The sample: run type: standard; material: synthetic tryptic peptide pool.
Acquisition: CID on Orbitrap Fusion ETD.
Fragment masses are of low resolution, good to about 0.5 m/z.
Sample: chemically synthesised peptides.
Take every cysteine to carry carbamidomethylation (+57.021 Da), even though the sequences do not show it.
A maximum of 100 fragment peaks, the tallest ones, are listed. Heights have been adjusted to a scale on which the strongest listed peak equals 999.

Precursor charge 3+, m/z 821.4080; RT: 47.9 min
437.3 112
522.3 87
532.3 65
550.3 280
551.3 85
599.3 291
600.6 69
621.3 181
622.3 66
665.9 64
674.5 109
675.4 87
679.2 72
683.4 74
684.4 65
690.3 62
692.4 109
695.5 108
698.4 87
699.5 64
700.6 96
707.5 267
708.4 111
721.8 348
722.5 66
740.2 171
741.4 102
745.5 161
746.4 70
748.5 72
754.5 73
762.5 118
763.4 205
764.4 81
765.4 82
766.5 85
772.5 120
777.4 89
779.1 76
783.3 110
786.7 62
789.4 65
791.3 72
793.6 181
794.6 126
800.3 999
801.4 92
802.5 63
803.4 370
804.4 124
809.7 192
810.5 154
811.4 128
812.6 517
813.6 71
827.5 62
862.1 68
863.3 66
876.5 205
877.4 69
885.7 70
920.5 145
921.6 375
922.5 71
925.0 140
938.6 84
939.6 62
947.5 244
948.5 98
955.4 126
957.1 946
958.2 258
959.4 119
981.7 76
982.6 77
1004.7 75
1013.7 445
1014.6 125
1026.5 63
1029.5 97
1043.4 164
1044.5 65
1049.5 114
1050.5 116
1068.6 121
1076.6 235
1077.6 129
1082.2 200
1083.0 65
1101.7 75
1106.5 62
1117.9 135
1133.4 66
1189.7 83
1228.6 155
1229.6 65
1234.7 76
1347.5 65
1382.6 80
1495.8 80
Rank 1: DLAHLAAEVEGKCLQSGFEM[Oxidation]LK [near certain]
Modifications: oxidation on M20 | Molecular formula: C106H172N28O35S2 | Precursor mass error: +1.6 ppm | Bond coverage: 15 of 21 | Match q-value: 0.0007 | Measured neutral mass: 2461.202 Da | Order not shown by the fragments: D1-L2, E8-V9, F18-K22
Peak assignments: [(683.4, "y5"), (740.2, "y6"), (827.5, "y7"), (955.4, "y8"), (1068.6, "y9"), (1228.6, "y10"), (707.5, "y12^2"), (921.6, "y16^2"), (957.1, "y17^2"), (1013.7, "y18^2"), (1082.2, "y19^2"), (721.8, "y19^3"), (1117.9, "y20^2"), (437.3, "b4"), (550.3, "b5"), (621.3, "b6"), (692.4, "b7"), (920.5, "b9"), (1049.5, "b10"), (1106.5, "b11"), (1234.7, "b12"), (754.5, "b14^2"), (862.1, "b16^2"), (1050.5, "y9-18"), (812.6, "y14-18^2"), (532.3, "b5-18"), (803.4, "b8-18"), (522.3, "a5"), (745.5, "b14-18^2 or y20^3"), (551.3, "b5 isotope"), (622.3, "b6 isotope"), (741.4, "y6 isotope"), (804.4, "b8-18 isotope"), (1229.6, "y10 isotope")]